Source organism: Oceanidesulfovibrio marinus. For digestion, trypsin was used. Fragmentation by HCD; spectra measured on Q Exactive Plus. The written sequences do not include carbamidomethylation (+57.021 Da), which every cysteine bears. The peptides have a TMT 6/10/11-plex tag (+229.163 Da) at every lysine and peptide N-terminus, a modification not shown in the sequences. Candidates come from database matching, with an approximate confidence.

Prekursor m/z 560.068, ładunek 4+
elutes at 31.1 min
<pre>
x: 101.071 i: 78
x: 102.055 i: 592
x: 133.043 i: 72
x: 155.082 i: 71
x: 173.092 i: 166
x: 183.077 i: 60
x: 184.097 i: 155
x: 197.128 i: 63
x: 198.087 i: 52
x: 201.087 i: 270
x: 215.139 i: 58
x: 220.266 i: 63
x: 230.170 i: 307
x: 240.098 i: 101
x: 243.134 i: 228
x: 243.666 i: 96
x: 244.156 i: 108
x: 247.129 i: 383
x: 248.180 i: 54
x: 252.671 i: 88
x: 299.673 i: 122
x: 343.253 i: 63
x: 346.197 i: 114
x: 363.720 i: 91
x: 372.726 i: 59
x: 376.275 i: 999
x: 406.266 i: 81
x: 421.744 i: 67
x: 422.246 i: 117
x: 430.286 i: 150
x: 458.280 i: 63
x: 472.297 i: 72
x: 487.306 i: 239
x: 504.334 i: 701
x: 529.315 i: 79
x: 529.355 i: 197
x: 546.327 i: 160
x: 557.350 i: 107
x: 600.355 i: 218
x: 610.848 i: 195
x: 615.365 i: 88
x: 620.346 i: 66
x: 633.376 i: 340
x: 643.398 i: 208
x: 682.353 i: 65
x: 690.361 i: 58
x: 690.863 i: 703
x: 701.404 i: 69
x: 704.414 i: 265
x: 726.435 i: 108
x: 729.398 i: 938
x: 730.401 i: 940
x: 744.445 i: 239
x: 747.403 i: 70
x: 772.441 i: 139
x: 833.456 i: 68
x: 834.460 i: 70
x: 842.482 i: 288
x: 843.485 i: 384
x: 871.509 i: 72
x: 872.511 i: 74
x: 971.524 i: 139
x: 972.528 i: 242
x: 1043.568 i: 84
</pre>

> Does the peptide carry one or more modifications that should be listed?
None.

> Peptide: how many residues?
It has 13 residues.

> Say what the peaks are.
376.275 is y_1, 620.346 is y_3, 546.327 is y_5(2+), 610.848 is y_6(2+), 690.863 is y_7(2+), 747.403 is y_8(2+), 430.286 is b_2, 529.355 is b_3, 643.398 is b_4, 744.445 is b_5, 487.306 is y_2-18, 244.156 is y_2-18(2+), 682.353 is y_7-17(2+), 726.435 is b_5-18, 102.055 is E immonium, 133.043 is C(cam) immonium, 230.170 is cleaved tag

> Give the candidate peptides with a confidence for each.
{"SIVNTLCENKDEK": "firm, 99%"}
Further peaks fit a co-eluting peptide: LEGAELEAEQK, charge 3, m/z 558.98; its peaks: 472.297 is b_2, 504.334 is y_2, 529.315 is b_3, 600.355 is b_4, 633.376 is y_3, 704.414 is y_4, 729.398 is b_5, 833.456 is y_5, 842.482 is b_6, 971.524 is b_7